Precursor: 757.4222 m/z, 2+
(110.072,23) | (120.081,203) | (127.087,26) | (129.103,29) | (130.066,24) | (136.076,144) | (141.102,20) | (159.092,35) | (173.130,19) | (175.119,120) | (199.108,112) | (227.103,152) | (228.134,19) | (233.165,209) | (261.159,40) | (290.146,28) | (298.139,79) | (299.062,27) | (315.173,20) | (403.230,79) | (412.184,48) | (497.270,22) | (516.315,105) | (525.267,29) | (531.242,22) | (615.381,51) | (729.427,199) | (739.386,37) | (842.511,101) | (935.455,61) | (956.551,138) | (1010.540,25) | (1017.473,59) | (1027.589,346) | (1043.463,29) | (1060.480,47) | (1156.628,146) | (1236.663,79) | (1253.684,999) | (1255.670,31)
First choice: FIPEANLNVILDR
Chance of being right: 0.99
Modifications: none
Matched intensity: 82%
Bonds covered: 11 of 12
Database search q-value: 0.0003
Protein match: Aspartate--tRNA(Asp/Asn) ligase (aspS, Q51422)
Stretches of unproven order: F1-I2
What each peak is: y_1 175.119, y_2 290.146, y_3 403.230, y_4 516.315, y_5 615.381, y_6 729.427, y_7 842.511, y_8 956.551, y_9 1027.589, y_10 1156.628, y_11 1253.684, b_2 261.159, y_11-NH3 1236.663, a_2 233.165, PE-CO internal 199.108, PE internal 227.103, NL internal 228.134, PEA internal 298.139, PEAN internal 412.184, PEANL internal 525.267, imm F 120.081

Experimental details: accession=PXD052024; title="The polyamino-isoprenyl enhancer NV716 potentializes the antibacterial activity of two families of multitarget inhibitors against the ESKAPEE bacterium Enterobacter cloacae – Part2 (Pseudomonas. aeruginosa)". Material from Pseudomonas aeruginosa BWHPSA046 was analysed. Target proteins of the cyclophostin/cyclipostin analog inhibitor probe CyC32yne were captured from a total lysate of Pseudomonas aeruginosa PAO1 by click-chemistry activity-based protein profiling. Probe-treated lysate was compared with a DMSO control lysate by label-free proteomics. Experimental condition: strain: PAO1; material: total cell lysate; extract: streptavidin enrichment of desthiobiotin-clicked proteins. Proteolytic enzyme: trypsin. Mass spectrometer: Q Exactive Plus. Fragment peaks have been charge-reduced to 1+ wherever their charge could be determined.